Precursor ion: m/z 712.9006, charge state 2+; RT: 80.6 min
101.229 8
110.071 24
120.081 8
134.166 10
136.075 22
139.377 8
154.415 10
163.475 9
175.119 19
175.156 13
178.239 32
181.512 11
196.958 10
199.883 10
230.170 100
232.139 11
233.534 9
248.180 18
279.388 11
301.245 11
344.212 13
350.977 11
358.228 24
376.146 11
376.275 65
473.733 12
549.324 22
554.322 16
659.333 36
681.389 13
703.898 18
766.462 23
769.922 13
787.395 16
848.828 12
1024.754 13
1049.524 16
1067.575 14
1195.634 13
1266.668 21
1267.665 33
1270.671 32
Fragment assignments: 376.28 y1, 766.46 y4, 1067.58 y6, 358.23 b1, 659.33 b3, 787.40 b4, 1049.52 b6, 703.90 precursor-H2O++, 136.08 immonium Y, 230.17 cleaved tag
Sequences that fit:
1. (tmt)-QWDQYVK(tmt): favoured, 80%
Observed mass: 1423.787 Da

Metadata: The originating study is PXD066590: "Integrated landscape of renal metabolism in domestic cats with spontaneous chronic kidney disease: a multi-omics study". This sample is of Felis catus origin. Recorded for this sample: material: kidney cortex. The digesting enzyme was trypsin. The experiment used Orbitrap Fusion Lumos as its mass spectrometer.